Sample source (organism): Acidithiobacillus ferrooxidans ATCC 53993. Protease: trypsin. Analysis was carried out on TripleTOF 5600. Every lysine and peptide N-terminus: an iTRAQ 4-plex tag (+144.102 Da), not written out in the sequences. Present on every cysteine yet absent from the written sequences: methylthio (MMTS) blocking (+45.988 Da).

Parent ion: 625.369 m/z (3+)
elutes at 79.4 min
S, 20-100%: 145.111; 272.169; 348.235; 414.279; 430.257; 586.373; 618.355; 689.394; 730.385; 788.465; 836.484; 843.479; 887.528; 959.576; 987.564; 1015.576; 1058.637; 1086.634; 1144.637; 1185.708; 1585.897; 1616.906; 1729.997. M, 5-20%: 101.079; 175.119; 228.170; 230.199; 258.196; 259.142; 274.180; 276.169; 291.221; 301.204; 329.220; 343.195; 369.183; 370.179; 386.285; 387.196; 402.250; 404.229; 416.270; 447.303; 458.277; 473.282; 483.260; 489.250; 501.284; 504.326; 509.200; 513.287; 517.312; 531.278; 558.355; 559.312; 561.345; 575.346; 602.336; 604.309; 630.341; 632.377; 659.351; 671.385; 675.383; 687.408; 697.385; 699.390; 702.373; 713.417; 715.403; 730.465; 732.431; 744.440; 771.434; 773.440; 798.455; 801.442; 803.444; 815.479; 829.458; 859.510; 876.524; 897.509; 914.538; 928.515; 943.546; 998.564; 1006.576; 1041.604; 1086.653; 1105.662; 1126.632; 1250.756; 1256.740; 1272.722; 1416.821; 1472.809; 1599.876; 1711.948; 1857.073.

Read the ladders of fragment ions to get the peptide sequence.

The precursor ion at m/z 625.369 carries charge 3+, so its neutral mass is 1873.085 Da.

The y series is read from the C-terminus and starts from water plus a proton (19.018):
y1 175.119: +156.101 = R
y2 276.169: +101.050 = T
y3 404.229: +128.060 = Q
y4 517.312: +113.083 = L/I
y5 618.355: +101.043 = T
y6 689.394: +71.039 = A
y7 788.465: +99.071 = V
y8 887.528: +99.063 = V
y9 1015.576: +128.048 = Q
y10 1144.637: +129.061 = E
y11 1416.821: +272.184 = K(+144.10)
y13 1616.906: +200.085 = a gap, perhaps A + E
Final y -> MH+: 257.19 = L/I with the terminal +144.10

Take a proton (1.007) as the start and read the b series from the N-terminus:
b1 258.196: +257.189 = L/I with the terminal +144.10
b3 458.277: +200.081 = a gap, perhaps A + E
b4 730.465: +272.188 = K(+144.10)
b5 859.510: +129.045 = E
b6 987.564: +128.054 = Q
b7 1086.634: +99.070 = V
b8 1185.708: +99.074 = V
b9 1256.740: +71.032 = A

Reading, N- to C-terminus: L<200.081>KEQVVATLQTR (unresolved stretches are given as masses). Each L may be isoleucine.

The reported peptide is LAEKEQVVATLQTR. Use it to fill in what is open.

Gap 200.081 -> AE (200.080)
The whole peptide comes to 1873.088 Da, against 1873.085 measured.

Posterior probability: 0.99
Annotation:
175.119 y1
230.199 a1
258.196 b1
259.142 y2-NH3
276.169 y2
343.195 int(TLQ)
387.196 y3-NH3
404.229 y3
430.257 b5++
458.277 b3
473.282 int(AEK)
517.312 y4
618.355 y5
659.351 int(EKEQ)
671.385 y6-H2O
689.394 y6
730.465 b4
771.434 y7-NH3
773.440 y12++
788.465 y7
859.510 b5
887.528 y8
959.576 a6
987.564 b6
998.564 y9-NH3
1015.576 y9
1058.637 a7
1086.634 b7
1126.632 y10-H2O
1144.637 y10
1185.708 b8
1256.740 b9
1416.821 y11
1599.876 y13-NH3
1616.906 y13
Likely also present: VGLFGGAGVGK, 2+, precursor 625.38. Ions: y2 348.235, b3 414.279, y3 447.303, y4 504.326, y10 1006.576